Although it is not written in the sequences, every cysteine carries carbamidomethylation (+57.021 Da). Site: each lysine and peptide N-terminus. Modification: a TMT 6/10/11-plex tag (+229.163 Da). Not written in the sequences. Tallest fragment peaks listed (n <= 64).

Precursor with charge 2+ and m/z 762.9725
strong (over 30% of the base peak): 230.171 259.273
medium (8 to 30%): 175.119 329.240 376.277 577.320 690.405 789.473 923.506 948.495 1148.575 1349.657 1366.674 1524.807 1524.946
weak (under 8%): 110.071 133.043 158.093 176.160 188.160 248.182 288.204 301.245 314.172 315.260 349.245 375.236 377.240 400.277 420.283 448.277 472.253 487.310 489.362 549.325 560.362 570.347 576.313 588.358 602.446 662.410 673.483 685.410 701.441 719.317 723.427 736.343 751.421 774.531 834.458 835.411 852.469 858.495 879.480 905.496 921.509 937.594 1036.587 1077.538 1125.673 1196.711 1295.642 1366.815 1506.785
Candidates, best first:
1) VASTYTALIK | almost certain, 99%
Modified residues: only the fixed ones
Chemical formula: C65[13C]8H123N13[15N]2O19
Matched intensity: 33%
Protein: Dimodular nonribosomal peptide synthase (dhbF, P45745)
Position in protein: 155-164
Observed mass: 1523.930 Da
Residues whose order the peaks leave open: none
Interpreted peaks:
* 230.171 = whole tag
* 301.245 = a1
* 329.240 = b1
* 376.277 = y1
* 400.277 = b2
* 487.310 = b3
* 489.362 = y2
* 560.362 = a4
* 570.347 = b4-H2O
* 588.358 = b4
* 602.446 = y3
* 673.483 = y4
* 723.427 = a5
* 751.421 = b5
* 774.531 = y5
* 834.458 = b6-H2O
* 852.469 = b6
* 905.496 = b7-H2O
* 923.506 = b7
* 937.594 = y6
* 1036.587 = b8
* 1125.673 = y8
* 1196.711 = y9
* 1524.946 = parent

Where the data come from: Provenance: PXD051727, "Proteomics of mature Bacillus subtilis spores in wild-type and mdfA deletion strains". Organism(s): Bacillus subtilis PY79. Sample conditions: strain: PY79; material: mature spores; extract: high pH reversed-phase peptide fraction; fraction: 6. Protease used: trypsin. Which instrument? Orbitrap Fusion.